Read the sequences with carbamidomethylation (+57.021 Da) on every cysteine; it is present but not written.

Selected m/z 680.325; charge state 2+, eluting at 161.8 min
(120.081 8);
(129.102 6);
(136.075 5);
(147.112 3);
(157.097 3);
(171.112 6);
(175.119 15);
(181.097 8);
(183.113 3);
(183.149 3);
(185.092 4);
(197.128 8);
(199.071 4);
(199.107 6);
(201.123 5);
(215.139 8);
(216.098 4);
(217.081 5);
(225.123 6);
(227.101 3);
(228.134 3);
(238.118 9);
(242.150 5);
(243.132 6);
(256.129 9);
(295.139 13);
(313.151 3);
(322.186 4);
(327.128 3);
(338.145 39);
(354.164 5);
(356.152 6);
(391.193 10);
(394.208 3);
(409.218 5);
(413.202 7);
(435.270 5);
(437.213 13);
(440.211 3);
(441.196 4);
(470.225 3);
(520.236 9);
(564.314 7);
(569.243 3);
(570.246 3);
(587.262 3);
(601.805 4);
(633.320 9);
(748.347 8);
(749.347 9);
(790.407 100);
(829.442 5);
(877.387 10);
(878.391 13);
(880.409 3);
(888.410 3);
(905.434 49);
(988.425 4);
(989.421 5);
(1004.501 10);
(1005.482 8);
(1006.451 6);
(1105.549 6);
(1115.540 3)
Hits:
#1 (+43.01)-GGPTVDPEELFR	99%
Mods: carbamylation on the N-terminus
Molecular formula: C59H90N16O21
Matched intensity: 64%
Protein: DnaJ homolog subfamily A member 3, mitochondrial (DNAJA3, Q96EY1)
Species: Homo sapiens
Peak identities:
ion	m/z
imm F	120.081
internal-PT-CO	171.112
y1	175.119
internal-PT-H2O	181.097
internal-TV-H2O	183.113
internal-PT	199.107
internal-TV	201.123
internal-EL-CO	215.139
internal-EL-H2O	225.123
internal-PE	227.101
internal-GPT-H2O	238.118
internal-EL	243.132
internal-GPT	256.129
y2	322.186
b4-H2O	338.145
b4	356.152
internal-PTVD	413.202
y3	435.270
b5-H2O	437.213
internal-VDPE	441.196
y4	564.314
b6	570.246
y10^2+	601.805
y6	790.407
y7-NH3	888.410
y7	905.434
y8	1004.501
y9	1105.549

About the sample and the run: Sampled organism(s): Homo sapiens. Experimental condition: run type: fraction series; strain: HEK293; material: cells; dose: 250 µg peptide; fraction: 01. Digestion: trypsin. Ion dissociation was performed by HCD.